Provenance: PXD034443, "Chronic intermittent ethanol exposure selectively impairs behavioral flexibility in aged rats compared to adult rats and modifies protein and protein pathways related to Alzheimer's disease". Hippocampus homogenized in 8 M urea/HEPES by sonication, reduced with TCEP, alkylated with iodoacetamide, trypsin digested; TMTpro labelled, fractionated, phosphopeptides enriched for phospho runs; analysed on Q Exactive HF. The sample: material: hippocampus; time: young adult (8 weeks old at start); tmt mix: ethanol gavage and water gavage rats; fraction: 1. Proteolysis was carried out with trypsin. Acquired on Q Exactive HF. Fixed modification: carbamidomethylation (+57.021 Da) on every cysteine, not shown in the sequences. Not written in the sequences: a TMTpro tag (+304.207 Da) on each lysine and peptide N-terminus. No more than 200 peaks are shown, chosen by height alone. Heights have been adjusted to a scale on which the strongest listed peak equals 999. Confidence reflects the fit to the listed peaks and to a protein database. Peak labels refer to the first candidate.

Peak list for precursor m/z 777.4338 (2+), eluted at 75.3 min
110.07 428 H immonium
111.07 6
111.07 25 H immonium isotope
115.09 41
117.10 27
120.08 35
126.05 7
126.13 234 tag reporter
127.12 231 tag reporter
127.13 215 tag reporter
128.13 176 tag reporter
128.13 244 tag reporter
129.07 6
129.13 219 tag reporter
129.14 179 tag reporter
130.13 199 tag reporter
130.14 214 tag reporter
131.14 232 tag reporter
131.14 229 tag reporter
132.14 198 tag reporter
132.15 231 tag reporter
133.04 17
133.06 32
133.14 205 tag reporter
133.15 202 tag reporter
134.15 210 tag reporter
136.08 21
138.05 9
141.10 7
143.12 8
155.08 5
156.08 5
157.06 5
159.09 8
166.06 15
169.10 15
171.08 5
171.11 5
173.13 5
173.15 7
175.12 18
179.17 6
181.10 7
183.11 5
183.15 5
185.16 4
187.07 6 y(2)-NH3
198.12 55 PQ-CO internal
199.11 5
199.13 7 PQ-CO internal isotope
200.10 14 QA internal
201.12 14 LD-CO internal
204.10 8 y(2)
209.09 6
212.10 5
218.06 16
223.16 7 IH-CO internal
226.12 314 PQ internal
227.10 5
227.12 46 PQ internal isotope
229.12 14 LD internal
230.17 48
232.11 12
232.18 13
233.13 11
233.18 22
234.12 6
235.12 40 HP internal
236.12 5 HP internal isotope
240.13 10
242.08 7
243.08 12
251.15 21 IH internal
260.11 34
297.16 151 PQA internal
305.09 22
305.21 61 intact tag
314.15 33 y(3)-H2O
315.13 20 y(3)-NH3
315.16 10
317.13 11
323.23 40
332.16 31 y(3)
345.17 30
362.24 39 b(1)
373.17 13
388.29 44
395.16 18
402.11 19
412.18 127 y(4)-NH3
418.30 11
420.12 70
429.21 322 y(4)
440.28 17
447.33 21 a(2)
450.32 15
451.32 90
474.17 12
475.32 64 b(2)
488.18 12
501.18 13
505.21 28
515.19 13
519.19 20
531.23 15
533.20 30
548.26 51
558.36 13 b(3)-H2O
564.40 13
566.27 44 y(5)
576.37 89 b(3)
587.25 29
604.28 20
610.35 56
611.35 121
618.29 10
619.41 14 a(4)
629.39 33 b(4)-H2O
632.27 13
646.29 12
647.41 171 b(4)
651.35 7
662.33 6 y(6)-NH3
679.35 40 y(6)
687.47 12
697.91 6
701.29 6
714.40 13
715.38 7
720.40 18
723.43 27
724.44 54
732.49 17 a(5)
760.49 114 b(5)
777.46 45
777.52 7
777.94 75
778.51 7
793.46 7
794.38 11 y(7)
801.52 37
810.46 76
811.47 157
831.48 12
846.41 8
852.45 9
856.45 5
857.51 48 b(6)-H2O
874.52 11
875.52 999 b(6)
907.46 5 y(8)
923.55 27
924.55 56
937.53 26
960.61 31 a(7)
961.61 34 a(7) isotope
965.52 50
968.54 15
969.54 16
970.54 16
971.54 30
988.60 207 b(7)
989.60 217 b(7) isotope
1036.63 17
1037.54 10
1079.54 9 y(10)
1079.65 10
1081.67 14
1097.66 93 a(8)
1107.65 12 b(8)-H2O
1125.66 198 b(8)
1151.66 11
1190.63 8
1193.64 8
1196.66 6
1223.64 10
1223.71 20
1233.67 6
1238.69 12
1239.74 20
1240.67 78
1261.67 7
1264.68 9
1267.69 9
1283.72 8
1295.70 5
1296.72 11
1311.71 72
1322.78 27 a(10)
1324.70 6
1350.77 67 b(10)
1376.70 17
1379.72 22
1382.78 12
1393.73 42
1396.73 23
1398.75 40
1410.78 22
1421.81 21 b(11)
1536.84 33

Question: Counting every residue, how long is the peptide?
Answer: It has 12 residues.

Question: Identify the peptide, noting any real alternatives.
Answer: GLTALDIHPQAN
Reliability: 99%

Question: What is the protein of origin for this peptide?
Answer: Regulatory associated protein of MTOR, complex 1 (Rptor, D3ZDU2), residues 1273 to 1284.

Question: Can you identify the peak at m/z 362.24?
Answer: The annotation at m/z 362.24 is b(1), which stands for the first residue (G), charge 1+.